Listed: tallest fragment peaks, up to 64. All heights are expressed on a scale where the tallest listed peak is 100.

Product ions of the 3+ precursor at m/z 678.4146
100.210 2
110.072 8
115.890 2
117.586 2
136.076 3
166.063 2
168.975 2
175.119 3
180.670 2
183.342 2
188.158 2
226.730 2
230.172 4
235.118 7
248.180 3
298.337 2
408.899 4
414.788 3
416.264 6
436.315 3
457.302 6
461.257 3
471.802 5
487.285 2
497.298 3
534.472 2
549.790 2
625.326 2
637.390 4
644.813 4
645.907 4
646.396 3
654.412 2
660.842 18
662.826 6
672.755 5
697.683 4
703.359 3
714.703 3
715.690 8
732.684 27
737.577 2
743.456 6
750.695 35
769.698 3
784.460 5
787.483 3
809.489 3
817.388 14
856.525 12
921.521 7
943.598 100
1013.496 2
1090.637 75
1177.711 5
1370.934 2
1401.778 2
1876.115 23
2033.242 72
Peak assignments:
175.119	y(1) +R
416.264	y(3) +QL
856.525	y(7)
497.298	y(8)(2+) +H
1090.637	y(9) +P
414.788	b(4)(2+)
943.598	b(5) +D
1177.711	b(7) +PH
645.907	b(8)(2+) +L
809.489	b(11)(2+) +VLD
637.390	b(8)-NH3(2+)
743.456	b(10)-NH3(2+)
2033.242	parent
235.118	internal PH
110.072	imm(H)
230.172	cleaved tag
Possible identities:
1) (tmt)-AGK(tmt)LDPHLVLDQLR, high, 99%
PTMs: a TMT 6/10/11-plex tag on the N-terminus and a TMT 6/10/11-plex tag on K3
Calculated mass: 2032.2199 Da
Precursor error: +1.0 ppm
Intensity explained: 57%
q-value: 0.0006
Observed mass: 2032.222 Da
Order not fixed by the main ion series: A1-L4, V9-D11, Q12-L13

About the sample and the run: Sample: Mus musculus. Recorded for this sample: material: brain myelin; mixed conditions: wild type and FA2H knockout at 6, 13 and 17 months. Peptides were generated by digestion with trypsin. The mass spectrometer was LTQ Orbitrap Velos. Charge deconvolution was applied to those fragments whose charge was readable.